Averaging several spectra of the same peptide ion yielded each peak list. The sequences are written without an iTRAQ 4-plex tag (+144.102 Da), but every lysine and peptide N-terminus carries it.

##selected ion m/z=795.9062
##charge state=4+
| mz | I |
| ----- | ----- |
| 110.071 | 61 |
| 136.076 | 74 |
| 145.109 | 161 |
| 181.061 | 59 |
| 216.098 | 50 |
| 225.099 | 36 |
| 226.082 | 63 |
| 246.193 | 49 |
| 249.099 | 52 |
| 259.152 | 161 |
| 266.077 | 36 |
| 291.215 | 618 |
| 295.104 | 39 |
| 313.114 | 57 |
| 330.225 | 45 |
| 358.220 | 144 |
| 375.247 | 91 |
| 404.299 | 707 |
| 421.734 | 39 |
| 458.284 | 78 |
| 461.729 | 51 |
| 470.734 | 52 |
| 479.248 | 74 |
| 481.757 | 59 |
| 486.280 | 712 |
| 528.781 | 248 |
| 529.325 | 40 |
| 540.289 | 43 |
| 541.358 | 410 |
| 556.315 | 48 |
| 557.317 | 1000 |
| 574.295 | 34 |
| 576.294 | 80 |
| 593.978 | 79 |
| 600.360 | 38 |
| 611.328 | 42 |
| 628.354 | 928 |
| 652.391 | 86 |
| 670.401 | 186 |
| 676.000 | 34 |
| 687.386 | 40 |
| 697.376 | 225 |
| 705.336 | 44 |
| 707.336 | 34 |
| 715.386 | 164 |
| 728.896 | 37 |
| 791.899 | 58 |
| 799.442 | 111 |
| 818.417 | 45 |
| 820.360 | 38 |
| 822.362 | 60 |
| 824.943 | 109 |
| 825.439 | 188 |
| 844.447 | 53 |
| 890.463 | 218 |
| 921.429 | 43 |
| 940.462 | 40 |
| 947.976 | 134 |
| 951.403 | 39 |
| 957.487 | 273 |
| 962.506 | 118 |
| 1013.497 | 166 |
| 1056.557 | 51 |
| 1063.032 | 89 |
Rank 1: NVQAASQNVVMDMGKDEIYEEHLK
How sure: very high
Next best: none close
PTMs: only the fixed ones
Monoisotopic mass: 3179.5957 Da
Intensity explained: 84%
Backbone bonds with an ion: 18 of 23
Residues whose order the peaks leave open: Q7-N8, G14-I18
Peak assignments: 110.07 = H immonium | 136.08 = Y immonium | 145.11 = tag ion | 216.10 = SQ internal | 259.15 = b1 | 291.22 = y1 | 330.23 = a2 | 358.22 = b2 | 404.30 = y2 | 458.28 = a3 | 481.76 = y6^2 | 486.28 = b3 | 529.33 = a4 | 540.29 = b4-17 | 541.36 = y3 | 557.32 = b4 | 574.30 = GKDE internal | 576.29 = DMGK internal | 593.98 = y12^3 | 600.36 = a5 | 611.33 = b5-17 | 628.35 = b5 | 652.39 = y4-18 | 670.40 = y4 | 676.00 = y14^3 | 687.39 = a6 | 697.38 = b6-18 | 715.39 = b6 | 799.44 = y5 | 824.94 = y11^2 | 825.44 = b7-18 | 890.46 = y12^2 | 940.46 = b8-17 | 947.98 = y13^2 | 957.49 = b8 | 962.51 = y6 | 1013.50 = y14^2 | 1056.56 = b9 | 1063.03 = y15^2

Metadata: Organism(s): Plasmodium falciparum. MS2 fragmentation method: HCD.